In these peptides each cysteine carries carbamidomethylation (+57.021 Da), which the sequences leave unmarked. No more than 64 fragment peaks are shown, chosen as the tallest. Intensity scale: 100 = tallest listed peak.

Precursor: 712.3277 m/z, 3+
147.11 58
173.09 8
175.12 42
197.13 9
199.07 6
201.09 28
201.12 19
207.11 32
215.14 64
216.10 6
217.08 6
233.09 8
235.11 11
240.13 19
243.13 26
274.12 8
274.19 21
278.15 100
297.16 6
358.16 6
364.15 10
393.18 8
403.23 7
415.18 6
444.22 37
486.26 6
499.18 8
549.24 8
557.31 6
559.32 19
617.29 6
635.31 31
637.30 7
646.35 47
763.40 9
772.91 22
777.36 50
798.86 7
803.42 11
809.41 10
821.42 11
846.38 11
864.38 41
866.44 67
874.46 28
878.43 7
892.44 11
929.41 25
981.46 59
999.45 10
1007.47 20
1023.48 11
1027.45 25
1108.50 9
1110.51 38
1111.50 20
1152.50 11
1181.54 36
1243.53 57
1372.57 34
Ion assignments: 147.11 y1; 278.15 y2; 393.18 y3; 486.26 int. DEKL; 549.24 b4; 635.31 y5; 763.40 y6; 777.36 b6; 798.86 b13-17^2; 846.38 b7-18; 864.38 b7; 892.44 y7; 929.41 b15^2; 999.45 a8; 1007.47 y8; 1027.45 b8; 1243.53 b10; 1372.57 b11
Candidate: YNDRLDSYTDEKLEDMK
Match confidence: 99%
Other possibilities: none found
Modifications: none
Error: +4.1 ppm
Organism: Dreissena polymorpha
Likely interfering peptide: ELAEDGYSGVEVR (2+), giving 175.12 y1; 243.13 b2; 274.19 y2; 403.23 y3; 559.32 y5; 646.35 y6; 866.44 y8; 981.46 y9; 1181.54 y11

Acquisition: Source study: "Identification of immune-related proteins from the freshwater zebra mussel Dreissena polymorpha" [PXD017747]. In terms of species, the sample is from Dreissena polymorpha. Protein digestion was performed with trypsin. Acquired on Q Exactive HF.